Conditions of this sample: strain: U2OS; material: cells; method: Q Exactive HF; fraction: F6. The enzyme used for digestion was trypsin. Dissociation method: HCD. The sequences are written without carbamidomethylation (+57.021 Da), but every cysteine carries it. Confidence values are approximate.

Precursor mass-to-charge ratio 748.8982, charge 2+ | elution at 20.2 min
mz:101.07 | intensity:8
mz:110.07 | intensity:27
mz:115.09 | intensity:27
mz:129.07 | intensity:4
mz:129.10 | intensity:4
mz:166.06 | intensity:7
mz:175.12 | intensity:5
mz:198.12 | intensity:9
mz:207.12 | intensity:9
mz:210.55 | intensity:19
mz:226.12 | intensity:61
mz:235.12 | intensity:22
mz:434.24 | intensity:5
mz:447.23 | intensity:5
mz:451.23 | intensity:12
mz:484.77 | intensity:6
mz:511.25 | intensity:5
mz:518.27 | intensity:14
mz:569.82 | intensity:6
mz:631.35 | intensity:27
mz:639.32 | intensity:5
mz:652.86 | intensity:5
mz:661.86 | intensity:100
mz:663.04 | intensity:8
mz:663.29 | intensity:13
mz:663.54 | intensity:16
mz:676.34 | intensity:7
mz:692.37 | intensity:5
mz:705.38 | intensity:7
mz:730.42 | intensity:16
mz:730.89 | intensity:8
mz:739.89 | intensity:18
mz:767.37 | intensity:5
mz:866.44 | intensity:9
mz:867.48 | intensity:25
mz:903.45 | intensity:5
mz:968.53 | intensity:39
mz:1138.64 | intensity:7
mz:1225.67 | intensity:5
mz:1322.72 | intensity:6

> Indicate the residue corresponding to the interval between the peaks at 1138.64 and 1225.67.
The distance between the peaks is 87.03, which fits the residue mass of serine (S), 87.03.

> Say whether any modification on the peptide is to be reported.
Nope.

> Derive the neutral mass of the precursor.
Multiplying (m/z − 1.00728) by 2 gives a neutral mass of 1495.782 Da.

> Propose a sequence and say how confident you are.
SSPSGITHVIASNAR
Certainty: 99%

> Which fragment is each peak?
immonium H at 110.07 | y1 at 175.12 | y8++ at 434.24 | y4 at 447.23 | y9++ at 484.77 | b6-H2O at 511.25 | y5 at 518.27 | y11++ at 569.82 | y6 at 631.35 | y13-H2O++ at 652.86 | y13++ at 661.86 | y14++ at 705.38 | y7 at 730.42 | p-H2O++ at 739.89 | b8 at 767.37 | b9 at 866.44 | y8 at 867.48 | y9 at 968.53 | y11 at 1138.64 | y12 at 1225.67 | y13 at 1322.72

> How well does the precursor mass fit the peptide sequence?
The m/z calculates to 748.8944, so the error is +5.0 ppm.

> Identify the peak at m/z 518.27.
That peak, m/z 518.27, is y5: the last 5 residues (ASNAR), charge 1+.

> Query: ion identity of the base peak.
The identity of the m/z 661.86 peak is y13++: the last 13 residues (PSGITHVIASNAR), charge 2+.

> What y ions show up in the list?
y1, y4, y5, y6, y7, y8, y9, y11, y12, y13 and y14.